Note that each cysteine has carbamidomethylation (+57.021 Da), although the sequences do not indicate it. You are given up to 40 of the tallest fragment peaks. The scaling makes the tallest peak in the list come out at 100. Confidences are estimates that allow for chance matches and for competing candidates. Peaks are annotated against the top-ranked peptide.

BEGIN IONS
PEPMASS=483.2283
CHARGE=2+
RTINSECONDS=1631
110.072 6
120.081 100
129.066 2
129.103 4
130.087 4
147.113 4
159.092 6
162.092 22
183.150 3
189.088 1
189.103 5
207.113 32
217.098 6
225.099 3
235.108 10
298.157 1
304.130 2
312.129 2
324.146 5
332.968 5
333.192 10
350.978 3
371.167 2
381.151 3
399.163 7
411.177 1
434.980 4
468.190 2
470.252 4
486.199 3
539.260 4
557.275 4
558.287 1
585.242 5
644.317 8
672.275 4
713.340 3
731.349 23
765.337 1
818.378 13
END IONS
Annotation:
imm(H) 110.072
imm(F) 120.081
y1-H2O 129.103
y1-NH3 130.087
y1 147.113
imm(W) 159.092
a2 207.113
b2-H2O 217.098
internal-SH 225.099
b2 235.108
b3-H2O 304.130
internal-SSH 312.129
internal-HW 324.146
y2 333.192
internal-SSSH 399.163
internal-SHW 411.177
y3 470.252
y5 644.317
y6-H2O 713.340
y6 731.349
y7 818.378
Matches:
- FSSSSHWK 0.99
PTMs: none
Chemical formula: C44H60N12O13
Calculated mass: 964.4403 Da
Share of listed intensity explained: 77%
Order taken from the database: none

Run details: The biological source of the sample is Homo sapiens. The digest was prepared with trypsin. Acquired with HCD fragmentation.